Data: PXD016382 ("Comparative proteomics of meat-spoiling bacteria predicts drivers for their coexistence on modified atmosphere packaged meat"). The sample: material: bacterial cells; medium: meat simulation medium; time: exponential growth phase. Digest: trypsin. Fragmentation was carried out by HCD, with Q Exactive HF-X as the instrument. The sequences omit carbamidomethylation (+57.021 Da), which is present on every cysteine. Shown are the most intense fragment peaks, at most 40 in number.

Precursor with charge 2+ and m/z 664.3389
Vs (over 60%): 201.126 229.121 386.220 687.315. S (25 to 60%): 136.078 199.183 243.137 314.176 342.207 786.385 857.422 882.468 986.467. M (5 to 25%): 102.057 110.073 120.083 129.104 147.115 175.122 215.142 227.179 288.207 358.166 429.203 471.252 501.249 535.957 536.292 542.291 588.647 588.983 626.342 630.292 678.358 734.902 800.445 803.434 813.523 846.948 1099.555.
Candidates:
1. DILEAVGEDPNR [99%]
Mods: none | Monoisotopic mass: 1326.6416 Da | Precursor mass error: +16.3 ppm | Matched intensity: 72% | Backbone bonds with an ion: 9 of 11 | Measured neutral mass: 1326.663 Da | Residues the ladder does not order: D1-I2, P10-N11
Interpreted peaks:
imm E 102.057
y1+ 175.122
int(IL-CO) 199.183
a2+ 201.126
int(LE-CO) 215.142
int(IL) 227.179
b2+ 229.121
int(LE) 243.137
int(LEA) 314.176
b3+ 342.207
y3+ 386.220
b4+ 471.252
y4+ 501.249
b5+ 542.291
y5+ 630.292
y6+ 687.315
y7+ 786.385
y8+ 857.422
y9+ 986.467
y10+ 1099.555